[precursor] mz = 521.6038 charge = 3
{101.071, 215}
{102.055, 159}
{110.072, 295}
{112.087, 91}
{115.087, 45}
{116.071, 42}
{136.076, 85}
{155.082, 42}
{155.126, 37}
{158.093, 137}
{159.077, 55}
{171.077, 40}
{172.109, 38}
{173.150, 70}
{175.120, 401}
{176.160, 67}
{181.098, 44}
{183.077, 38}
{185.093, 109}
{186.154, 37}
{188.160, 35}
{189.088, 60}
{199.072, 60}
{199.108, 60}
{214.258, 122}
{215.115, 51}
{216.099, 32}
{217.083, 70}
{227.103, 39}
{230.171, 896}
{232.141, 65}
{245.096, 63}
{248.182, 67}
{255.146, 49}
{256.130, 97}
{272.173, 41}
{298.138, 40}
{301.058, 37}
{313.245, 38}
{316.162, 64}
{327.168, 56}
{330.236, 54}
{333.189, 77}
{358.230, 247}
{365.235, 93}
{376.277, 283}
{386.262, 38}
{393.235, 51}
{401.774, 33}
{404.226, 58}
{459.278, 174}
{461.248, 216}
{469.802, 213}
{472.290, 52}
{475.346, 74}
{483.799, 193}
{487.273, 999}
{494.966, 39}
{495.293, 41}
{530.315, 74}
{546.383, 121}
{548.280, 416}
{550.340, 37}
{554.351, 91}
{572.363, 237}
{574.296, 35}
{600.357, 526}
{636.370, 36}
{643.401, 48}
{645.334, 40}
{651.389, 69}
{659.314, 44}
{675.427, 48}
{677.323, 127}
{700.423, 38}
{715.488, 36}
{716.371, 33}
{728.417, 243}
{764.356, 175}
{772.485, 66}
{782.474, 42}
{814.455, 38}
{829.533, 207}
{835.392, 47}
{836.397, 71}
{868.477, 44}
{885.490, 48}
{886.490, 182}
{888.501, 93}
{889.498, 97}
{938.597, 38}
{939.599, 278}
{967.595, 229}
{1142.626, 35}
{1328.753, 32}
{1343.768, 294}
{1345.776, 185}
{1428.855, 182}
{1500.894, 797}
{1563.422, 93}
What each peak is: 101.071 [imm(Q)]; 102.055 [imm(E)]; 112.087 [imm(R-NH3)]; 158.093 [y1-NH3]; 175.120 [y1]; 215.115 [y2-NH3]; 216.099 [SGA internal]; 230.171 [cleaved tag]; 232.141 [y2]; 316.162 [y3-NH3]; 330.236 [a1]; 333.189 [y3]; 358.230 [b1]; 404.226 [y4]; 459.278 [a2]; 461.248 [y5]; 487.273 [b2]; 548.280 [y6]; 572.363 [a3]; 600.357 [b3]; 659.314 [y7-H2O]; 677.323 [y7]; 700.423 [a4]; 728.417 [b4]; 764.356 [y8]; 835.392 [y9]; 868.477 [b6-H2O]; 886.490 [b6]
Candidate: [TMT6plex]-QEIQASESGATGR (confidence 99%)
PTMs: a TMT 6/10/11-plex tag on the N-terminus
Formula: C60[13C]4H108N19[15N]O25
Calculated mass: 1561.7899 Da
Precursor mass error: -0.2 ppm
Intensity explained: 48%
Backbone bonds with an ion: 12 of 12
Protein: Spindle and centriole-associated protein 1 (SPICE1, Q8N0Z3)
Residues the ladder does not order: none

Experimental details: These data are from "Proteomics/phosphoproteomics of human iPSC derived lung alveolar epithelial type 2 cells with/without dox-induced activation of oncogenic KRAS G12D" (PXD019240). The sample was obtained from Homo sapiens. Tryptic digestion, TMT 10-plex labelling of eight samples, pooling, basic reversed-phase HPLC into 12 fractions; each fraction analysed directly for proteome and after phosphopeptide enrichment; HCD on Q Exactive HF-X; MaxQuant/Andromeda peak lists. Conditions of this sample: strain: iPSC line with NKX2-1 GFP and SFTPC tdTomato reporters; material: iPSC-derived alveolar epithelial type 2 cells; genotype: doxycycline-inducible KRAS G12D in AAVS1; extract: whole proteome; tmt mix: doxycycline vs vehicle. Proteolysis was carried out with trypsin. Mass spectrometer used: Q Exactive HF-X. The peak lists were processed by MaxQuant, which moves fragments of known charge to their 1+ m/z.